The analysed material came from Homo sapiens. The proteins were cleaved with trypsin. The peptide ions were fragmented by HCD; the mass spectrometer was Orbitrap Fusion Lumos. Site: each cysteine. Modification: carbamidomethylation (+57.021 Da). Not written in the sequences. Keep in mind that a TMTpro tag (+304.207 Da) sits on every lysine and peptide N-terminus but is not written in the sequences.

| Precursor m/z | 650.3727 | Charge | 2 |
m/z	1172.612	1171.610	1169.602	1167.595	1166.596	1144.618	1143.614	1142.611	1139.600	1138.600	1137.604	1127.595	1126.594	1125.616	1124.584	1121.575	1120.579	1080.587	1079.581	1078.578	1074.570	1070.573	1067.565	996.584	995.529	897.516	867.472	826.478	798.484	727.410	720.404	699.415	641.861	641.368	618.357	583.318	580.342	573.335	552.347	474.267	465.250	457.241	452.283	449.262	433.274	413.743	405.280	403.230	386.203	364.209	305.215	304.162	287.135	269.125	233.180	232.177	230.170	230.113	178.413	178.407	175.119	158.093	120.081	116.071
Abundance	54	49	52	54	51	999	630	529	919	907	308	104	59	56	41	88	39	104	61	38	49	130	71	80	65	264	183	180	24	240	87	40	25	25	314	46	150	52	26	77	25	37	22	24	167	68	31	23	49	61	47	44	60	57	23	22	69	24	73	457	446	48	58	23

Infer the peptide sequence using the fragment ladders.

The precursor appears at m/z 650.3727 with charge 2+; its neutral mass is 1298.731 Da.

y ladder from the C-terminus, baseline water + proton = 19.018:
y1 175.119: +156.101 = R
y2 304.162: +129.043 = E
y3 403.230: +99.068 = V
y4 474.267: +71.037 = A
y5 573.335: +99.068 = V
y6 720.404: +147.069 = F
y7 867.472: +147.068 = F
Step from the last y ion to MH+: 432.27 = Q with the terminal +304.21

Start at 1.007 (a proton) and follow the b series from the N-terminus:
b1 433.274: +432.267 = Q with the terminal +304.21
b2 580.342: +147.068 = F
b3 727.410: +147.068 = F
b4 826.478: +99.068 = V
b5 897.516: +71.038 = A
b6 996.584: +99.068 = V
Difference between MH+ less water and the last b ion: 285.14 = a mass that would fit E + R, or V + W

Assigned peptide QFFVAVER, theoretical mass 1298.731 Da.

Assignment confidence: confident
Labelled peaks:
* 175.12 = y1
* 304.16 = y2
* 403.23 = y3
* 474.27 = y4
* 573.34 = y5
* 720.40 = y6
* 867.47 = y7
* 433.27 = b1
* 580.34 = b2
* 727.41 = b3
* 826.48 = b4
* 897.52 = b5
* 996.58 = b6
* 158.09 = y1-17
* 287.14 = y2-17
* 386.20 = y3-17
* 457.24 = y4-17
* 405.28 = a1
* 552.35 = a2
* 699.42 = a3
* 798.48 = a4
* 641.37 = p-18^2
* 641.86 = p-17^2
* 465.25 = int. FFVA
* 120.08 = immonium F
* 305.22 = cleaved tag